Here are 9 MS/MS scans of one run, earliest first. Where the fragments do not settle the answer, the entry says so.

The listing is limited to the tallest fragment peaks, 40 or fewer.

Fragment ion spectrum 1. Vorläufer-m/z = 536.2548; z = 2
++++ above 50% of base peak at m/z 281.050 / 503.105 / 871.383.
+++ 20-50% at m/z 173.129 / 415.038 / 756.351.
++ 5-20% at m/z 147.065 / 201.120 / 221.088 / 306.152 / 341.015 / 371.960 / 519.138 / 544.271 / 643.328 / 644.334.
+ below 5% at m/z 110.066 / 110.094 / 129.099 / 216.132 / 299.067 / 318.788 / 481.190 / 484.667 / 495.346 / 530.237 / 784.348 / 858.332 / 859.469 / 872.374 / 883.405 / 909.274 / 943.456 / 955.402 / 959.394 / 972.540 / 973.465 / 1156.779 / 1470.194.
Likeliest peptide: TVDPDPNGEK [very low, 35%]; or anything else [medium, 65%]
Marked peaks:
m/z 173.129: a2
m/z 201.120: b2
m/z 544.271: y5
m/z 756.351: y7
m/z 871.383: y8

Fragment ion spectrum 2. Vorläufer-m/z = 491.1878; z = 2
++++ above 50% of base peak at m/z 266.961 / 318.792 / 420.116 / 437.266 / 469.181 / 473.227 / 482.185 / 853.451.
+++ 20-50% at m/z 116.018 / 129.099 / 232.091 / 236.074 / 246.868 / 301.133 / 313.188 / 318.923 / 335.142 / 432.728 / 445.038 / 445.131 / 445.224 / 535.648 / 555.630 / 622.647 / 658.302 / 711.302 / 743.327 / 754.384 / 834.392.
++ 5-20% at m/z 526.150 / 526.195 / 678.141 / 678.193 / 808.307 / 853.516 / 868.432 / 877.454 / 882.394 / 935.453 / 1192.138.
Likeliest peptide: unidentified

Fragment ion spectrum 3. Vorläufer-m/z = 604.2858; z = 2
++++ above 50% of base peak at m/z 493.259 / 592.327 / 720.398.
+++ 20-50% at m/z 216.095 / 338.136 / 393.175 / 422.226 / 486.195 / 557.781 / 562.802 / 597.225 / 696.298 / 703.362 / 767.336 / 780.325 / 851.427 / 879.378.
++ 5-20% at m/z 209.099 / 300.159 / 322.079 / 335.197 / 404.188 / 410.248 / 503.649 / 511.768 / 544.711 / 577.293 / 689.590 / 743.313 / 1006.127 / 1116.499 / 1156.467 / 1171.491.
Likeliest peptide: EPEMQVASSTK selected as M+1 [fairly high, 90%]
Marked peaks:
m/z 335.197: y3
m/z 338.136: b3-H2O
m/z 422.226: y4
m/z 493.259: y5
m/z 592.327: y6
m/z 597.225: b5-H2O
m/z 696.298: b6-H2O
m/z 703.362: y7-NH3
m/z 720.398: y7
m/z 767.336: b7-H2O
m/z 851.427: y8

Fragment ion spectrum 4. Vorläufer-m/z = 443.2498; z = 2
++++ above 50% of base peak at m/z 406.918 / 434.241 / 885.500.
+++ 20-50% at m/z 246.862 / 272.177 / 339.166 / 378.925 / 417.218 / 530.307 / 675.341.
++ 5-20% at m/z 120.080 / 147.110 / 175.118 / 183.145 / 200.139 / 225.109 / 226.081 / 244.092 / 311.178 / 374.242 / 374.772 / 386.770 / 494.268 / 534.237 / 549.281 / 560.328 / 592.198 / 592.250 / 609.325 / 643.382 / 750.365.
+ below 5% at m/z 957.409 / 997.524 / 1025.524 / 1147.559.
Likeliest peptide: QNLLNQR [fairly high, 85%]; or anything else [very low, 15%]
Precursor error: +2.5 ppm
Organism: Actinidia chinensis
Marked peaks:
m/z 175.118: y1
m/z 226.081: b2-NH3
m/z 339.166: b3-NH3
m/z 417.218: y3
m/z 434.241: precursor-H2O^2+
m/z 530.307: y4
m/z 643.382: y5

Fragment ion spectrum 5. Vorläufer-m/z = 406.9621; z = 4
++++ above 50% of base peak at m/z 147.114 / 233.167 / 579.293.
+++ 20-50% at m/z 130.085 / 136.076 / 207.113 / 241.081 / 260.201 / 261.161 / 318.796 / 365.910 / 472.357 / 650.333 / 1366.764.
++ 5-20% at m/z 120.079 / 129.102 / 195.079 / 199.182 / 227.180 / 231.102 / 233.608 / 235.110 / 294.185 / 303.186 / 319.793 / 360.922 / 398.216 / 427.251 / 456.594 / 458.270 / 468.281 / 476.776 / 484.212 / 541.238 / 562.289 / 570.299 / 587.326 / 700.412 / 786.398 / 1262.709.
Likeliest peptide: EESRGNEDHVVIIK [fairly high, 90%]
Precursor error: -1.4 ppm
Organism: Actinidia chinensis
Marked peaks:
m/z 147.114: y1
m/z 231.102: a2
m/z 260.201: y2
m/z 427.251: y11^3+
m/z 472.357: y4
m/z 1262.709: y11-NH3
m/z 1366.764: y12

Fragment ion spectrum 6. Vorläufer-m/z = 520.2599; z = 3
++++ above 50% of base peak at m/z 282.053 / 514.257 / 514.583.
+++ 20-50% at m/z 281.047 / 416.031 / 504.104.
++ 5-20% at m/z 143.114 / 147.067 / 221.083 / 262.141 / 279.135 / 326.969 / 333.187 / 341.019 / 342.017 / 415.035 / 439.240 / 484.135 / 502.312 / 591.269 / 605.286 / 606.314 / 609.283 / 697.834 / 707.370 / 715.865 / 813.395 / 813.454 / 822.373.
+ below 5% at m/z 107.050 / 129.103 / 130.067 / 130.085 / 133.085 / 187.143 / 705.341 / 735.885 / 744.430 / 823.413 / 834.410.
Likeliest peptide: QFHVNVDKEEWK [very low, 35%]; or anything else [medium, 65%]
Marked peaks:
m/z 129.103: y1-H2O
m/z 130.085: y1-NH3
m/z 333.187: y2
m/z 514.257: precursor-H2O^3+
m/z 514.583: precursor-NH3^3+
m/z 591.269: y4
m/z 605.286: b10-NH3^2+
m/z 609.283: b5-NH3
m/z 697.834: b11-H2O^2+
m/z 707.370: b6-H2O
m/z 715.865: y11^2+
m/z 822.373: b7-H2O
m/z 834.410: y6

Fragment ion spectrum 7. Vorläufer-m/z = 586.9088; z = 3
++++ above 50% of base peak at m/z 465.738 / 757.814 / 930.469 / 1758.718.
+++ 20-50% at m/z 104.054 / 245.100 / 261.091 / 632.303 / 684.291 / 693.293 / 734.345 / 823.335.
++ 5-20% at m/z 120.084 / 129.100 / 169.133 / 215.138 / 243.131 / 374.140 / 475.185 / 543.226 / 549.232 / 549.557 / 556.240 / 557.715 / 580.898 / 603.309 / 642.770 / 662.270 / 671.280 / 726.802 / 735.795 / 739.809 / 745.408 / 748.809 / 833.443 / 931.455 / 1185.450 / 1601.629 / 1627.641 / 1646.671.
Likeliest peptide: unidentified

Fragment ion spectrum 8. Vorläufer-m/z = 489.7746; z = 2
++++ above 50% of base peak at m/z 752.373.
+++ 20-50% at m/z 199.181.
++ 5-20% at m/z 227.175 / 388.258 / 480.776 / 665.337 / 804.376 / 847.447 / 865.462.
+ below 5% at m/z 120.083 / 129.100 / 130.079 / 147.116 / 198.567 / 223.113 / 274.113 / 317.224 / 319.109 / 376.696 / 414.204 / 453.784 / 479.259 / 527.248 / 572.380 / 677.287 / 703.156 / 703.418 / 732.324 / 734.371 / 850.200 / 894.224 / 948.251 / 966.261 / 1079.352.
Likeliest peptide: LLSWNFAK [fairly high, 90%]
Precursor error: +1.2 ppm
Organism: Actinidia chinensis
Marked peaks:
m/z 120.083: imm F
m/z 147.116: y1
m/z 199.181: a2
m/z 227.175: b2
m/z 376.696: y6^2+
m/z 479.259: y4
m/z 480.776: precursor-H2O^2+
m/z 665.337: y5
m/z 734.371: y6-H2O
m/z 752.373: y6
m/z 847.447: y7-H2O
m/z 865.462: y7

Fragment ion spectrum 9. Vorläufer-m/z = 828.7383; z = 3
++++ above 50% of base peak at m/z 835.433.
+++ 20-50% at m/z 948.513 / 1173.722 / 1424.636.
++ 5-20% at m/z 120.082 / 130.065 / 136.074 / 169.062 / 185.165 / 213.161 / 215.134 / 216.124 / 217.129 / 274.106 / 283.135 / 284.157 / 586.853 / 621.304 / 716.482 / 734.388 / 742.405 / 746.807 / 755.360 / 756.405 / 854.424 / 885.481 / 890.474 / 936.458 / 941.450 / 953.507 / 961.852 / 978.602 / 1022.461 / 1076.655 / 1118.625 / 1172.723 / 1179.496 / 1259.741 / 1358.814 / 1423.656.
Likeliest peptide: MLDLLQEC(cam)FSEGLITINQMTK [fairly high, 90%]
Precursor error: -7.2 ppm
Organism: Actinidia chinensis
Marked peaks:
m/z 120.082: imm F
m/z 621.304: y5
m/z 734.388: y6
m/z 835.433: y7
m/z 941.450: y16-NH3^2+
m/z 948.513: y8
m/z 1118.625: y10

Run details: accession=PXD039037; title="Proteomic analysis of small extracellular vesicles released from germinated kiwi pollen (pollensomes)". Sample from Actinidia chinensis. Sample details: material: extracellular vesicles from pollen; treatment: germinated pollen; medium: germination medium (10% sucrose, boric acid, calcium nitrate). Enzyme used for proteolysis: trypsin. These spectra were measured on TripleTOF 6600.